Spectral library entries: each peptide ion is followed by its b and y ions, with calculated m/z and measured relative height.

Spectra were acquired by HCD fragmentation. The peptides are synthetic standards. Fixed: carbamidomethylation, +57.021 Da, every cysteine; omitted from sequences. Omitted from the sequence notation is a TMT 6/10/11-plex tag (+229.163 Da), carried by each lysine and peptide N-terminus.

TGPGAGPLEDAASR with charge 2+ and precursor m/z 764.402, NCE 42
175.119 36 y1
262.151 7 y2
331.218 28 b1
333.188 6 y3
388.239 22 b2
404.225 100 y4
485.292 1 b3
519.252 16 y5
542.314 16 b4
613.351 16 b5
648.295 3 y6
670.372 37 b6
761.379 1 y7
858.432 4 y8
880.509 3 b8
915.453 7 y9
986.490 2 y10
1009.552 1 b9
1043.512 3 y11
1124.578 5 b10
1140.564 5 y12
1197.586 6 y13
1353.685 1 b13

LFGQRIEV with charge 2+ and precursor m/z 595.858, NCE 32
343.254 50 b1
416.256 75 b5^2+
490.323 25 b2
537.319 100 b7^2+
848.462 50 y7

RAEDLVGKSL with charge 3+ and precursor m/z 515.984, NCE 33
132.102 11 y1
219.134 16 y2
229.158 2 b2^2+
293.679 7 b3^2+
351.193 100 b4^2+
366.744 2 y5^2+
407.735 19 b5^2+
457.269 21 b6^2+
485.780 3 b7^2+
576.392 4 y3
586.351 2 b3
633.413 34 y4
664.409 7 b8^2+
701.378 4 b4
732.482 10 y5
814.462 5 b5
845.566 21 y6
960.593 2 y7

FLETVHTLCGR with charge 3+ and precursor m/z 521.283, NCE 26
175.119 3 y1
232.140 2 y2
253.131 3 y4^2+
372.185 92 y6^2+
377.239 3 b1
392.171 14 y3
421.719 6 y7^2+
472.243 12 y8^2+
478.774 49 b6^2+
490.323 6 b2
505.255 36 y4
529.298 24 b7^2+
585.840 3 b8^2+
593.306 2 y10^2+
606.303 100 y5
619.365 22 b3
665.855 5 b9^2+
694.366 3 b10^2+
720.413 49 b4
743.362 43 y6
819.481 74 b5

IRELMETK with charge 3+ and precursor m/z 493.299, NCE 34
239.165 10 y2^2+
250.181 18 b2^2+
303.687 3 y3^2+
314.703 24 b3^2+
343.254 5 b1
371.245 15 b4^2+
376.276 100 y1
436.765 19 b5^2+
477.323 95 y2
501.286 51 b6^2+
551.810 13 b7^2+
568.321 6 y7^2+
606.366 68 y3
737.406 22 y4
741.482 5 b4
850.491 9 y5
1001.565 3 b6

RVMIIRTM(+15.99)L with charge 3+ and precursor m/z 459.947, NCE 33
132.102 80 y1
193.639 90 b1^2+
243.174 17 b2^2+
279.137 13 y2
308.694 50 b3^2+
365.236 47 b4^2+
421.778 63 b5^2+
499.828 13 b6^2+
536.286 47 y4
550.352 17 b7^2+
649.370 100 y5
729.464 10 b4
762.454 50 y6
893.495 13 y7

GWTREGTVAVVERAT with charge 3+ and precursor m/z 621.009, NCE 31
120.066 15 y1
191.103 9 y2
287.192 6 b1
347.204 39 y3
365.714 30 b4^2+
430.235 15 b5^2+
458.746 6 b6^2+
473.271 9 b2
476.246 15 y4
509.269 9 b7^2+
558.804 21 b8^2+
574.319 15 b3
575.315 48 y5
594.322 64 b9^2+
643.856 88 b10^2+
644.354 100 y12^2+
674.383 33 y6
693.391 39 b11^2+
694.878 9 y13^2+
745.420 61 y7
757.912 39 b12^2+
1131.600 6 y11

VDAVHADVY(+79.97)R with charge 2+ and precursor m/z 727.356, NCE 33
175.119 79 y1
329.239 40 b1
418.149 10 y2
444.266 94 b2
469.251 39 b7^2+
515.303 43 b3
517.217 100 y3
518.785 19 b8^2+
614.371 61 b4
632.244 13 y4
640.300 12 b9^2+
703.281 27 y5
751.430 29 b5
822.467 19 b6
840.340 52 y6
937.494 68 b7
939.408 13 y7
1010.445 63 y8
1125.472 35 y9
1279.592 13 b9

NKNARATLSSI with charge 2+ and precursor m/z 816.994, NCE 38
132.102 6 y1
219.134 19 y2
306.166 6 y3
344.213 20 b1
521.830 67 b5^2+
557.348 27 b6^2+
607.872 53 b7^2+
645.391 12 y10^2+
664.414 41 b8^2+
701.471 9 b2
707.930 64 b9^2+
751.446 100 b10^2+
815.514 14 b3
818.473 19 y8
886.551 12 b4
932.516 17 y9

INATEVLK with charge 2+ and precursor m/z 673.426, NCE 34
343.254 63 b1
376.276 85 y1
457.297 57 b2
489.360 65 y2
528.334 33 b3
588.428 43 y3
629.382 32 b4
717.471 26 y4
758.425 100 b5
818.518 31 y5
857.493 64 b6
889.556 21 y6
970.577 28 b7
1003.599 51 y7